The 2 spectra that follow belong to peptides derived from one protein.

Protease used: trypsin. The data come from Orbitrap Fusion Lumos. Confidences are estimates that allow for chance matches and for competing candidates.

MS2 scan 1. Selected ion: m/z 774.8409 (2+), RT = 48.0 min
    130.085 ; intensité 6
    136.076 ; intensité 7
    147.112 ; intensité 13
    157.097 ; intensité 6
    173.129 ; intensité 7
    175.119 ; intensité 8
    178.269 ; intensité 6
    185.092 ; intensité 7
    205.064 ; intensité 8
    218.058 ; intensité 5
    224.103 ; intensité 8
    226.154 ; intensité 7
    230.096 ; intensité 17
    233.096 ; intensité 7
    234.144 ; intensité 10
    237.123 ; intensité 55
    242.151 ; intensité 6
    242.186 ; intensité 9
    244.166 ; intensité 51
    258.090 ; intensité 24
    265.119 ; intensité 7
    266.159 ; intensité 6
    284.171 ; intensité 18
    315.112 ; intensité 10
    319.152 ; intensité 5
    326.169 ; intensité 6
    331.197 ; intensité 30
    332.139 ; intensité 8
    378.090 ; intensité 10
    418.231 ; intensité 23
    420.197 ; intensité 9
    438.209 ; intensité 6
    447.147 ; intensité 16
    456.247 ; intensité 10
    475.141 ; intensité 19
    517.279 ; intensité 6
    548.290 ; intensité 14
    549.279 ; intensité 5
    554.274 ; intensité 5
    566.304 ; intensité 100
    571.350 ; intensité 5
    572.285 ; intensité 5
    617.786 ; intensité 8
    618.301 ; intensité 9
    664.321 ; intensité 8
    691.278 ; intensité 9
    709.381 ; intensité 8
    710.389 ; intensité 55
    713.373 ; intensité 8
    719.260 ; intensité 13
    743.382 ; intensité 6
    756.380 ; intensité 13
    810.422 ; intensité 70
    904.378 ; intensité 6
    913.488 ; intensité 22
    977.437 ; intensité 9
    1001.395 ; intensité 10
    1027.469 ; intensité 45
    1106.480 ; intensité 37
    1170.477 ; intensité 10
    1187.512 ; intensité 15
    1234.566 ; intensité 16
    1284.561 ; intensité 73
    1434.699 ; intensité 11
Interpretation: TYPC[Carbamidomethyl]GC[Carbamidomethyl]PFPGQHK (secure)
Labelled peaks: 130.085 (y1-NH3), 136.076 (immonium Y), 147.112 (y1), 218.058 (int. C[Carbamidomethyl]G), 230.096 (int. PC[Carbamidomethyl]-CO), 237.123 (a2), 258.090 (int. PC[Carbamidomethyl]), 265.119 (b2), 266.159 (y2-H2O), 284.171 (y2), 315.112 (int. PC[Carbamidomethyl]G), 378.090 (int. C[Carbamidomethyl]GC[Carbamidomethyl]), 420.197 (int. PGQH), 475.141 (int. PC[Carbamidomethyl]GC[Carbamidomethyl]), 549.279 (y5-NH3), 566.304 (y5), 664.321 (int. PFPGQH), 713.373 (y6), 719.260 (int. PC[Carbamidomethyl]GC[Carbamidomethyl]PF), 810.422 (y7), 1027.469 (y9), 1170.477 (y10-NH3), 1187.512 (y10), 1284.561 (y11)
Another precursor seems to contribute: LSLKEDTDEVSPSK/2 at m/z 774.39, with 234.144 (y2), 331.197 (y3), 418.231 (y4), 977.437 (y9), 1106.480 (y10), 1434.699 (y13)

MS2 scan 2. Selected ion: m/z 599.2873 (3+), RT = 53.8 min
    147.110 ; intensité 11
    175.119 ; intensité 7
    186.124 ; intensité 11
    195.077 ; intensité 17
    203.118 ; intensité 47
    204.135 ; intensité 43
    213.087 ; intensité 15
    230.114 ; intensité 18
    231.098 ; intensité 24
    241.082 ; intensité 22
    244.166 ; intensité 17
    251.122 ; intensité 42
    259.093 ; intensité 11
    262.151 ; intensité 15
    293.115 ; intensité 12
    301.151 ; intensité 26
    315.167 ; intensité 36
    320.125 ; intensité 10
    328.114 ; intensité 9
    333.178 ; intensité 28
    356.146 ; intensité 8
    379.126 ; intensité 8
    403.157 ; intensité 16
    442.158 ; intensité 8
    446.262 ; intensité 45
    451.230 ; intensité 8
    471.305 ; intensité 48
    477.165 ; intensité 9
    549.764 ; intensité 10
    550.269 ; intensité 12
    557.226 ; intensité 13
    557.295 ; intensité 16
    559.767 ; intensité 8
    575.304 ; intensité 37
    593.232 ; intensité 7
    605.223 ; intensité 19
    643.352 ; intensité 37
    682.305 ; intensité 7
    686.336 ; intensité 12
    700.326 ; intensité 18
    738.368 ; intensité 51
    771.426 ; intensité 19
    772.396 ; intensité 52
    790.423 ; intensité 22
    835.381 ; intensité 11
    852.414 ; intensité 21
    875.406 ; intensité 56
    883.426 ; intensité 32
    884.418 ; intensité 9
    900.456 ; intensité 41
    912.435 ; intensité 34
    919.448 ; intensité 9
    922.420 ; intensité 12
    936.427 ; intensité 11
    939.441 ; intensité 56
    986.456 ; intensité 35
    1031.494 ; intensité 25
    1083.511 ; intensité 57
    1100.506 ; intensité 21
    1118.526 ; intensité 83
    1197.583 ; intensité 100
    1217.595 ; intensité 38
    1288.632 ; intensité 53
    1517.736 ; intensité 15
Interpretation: FMTQAVSMQEGDARPK (secure)
Labelled peaks: 147.110 (y1), 244.166 (y2), 251.122 (a2), 301.151 (int. TQA), 471.305 (y4), 559.767 (y10^2+), 643.352 (y6), 772.396 (y7), 883.426 (y8-NH3), 900.456 (y8), 1031.494 (y9), 1100.506 (y10-H2O), 1118.526 (y10), 1217.595 (y11), 1288.632 (y12), 1517.736 (y14)

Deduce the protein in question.
Uncharacterized protein (g.16131, A0A1B6GRR8, Cuerna arida).

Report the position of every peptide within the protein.
TYPCGCPFPGQHK (50-62), FMTQAVSMQEGDARPK (87-102).

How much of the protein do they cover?
Covered residues: 29/305 (10%).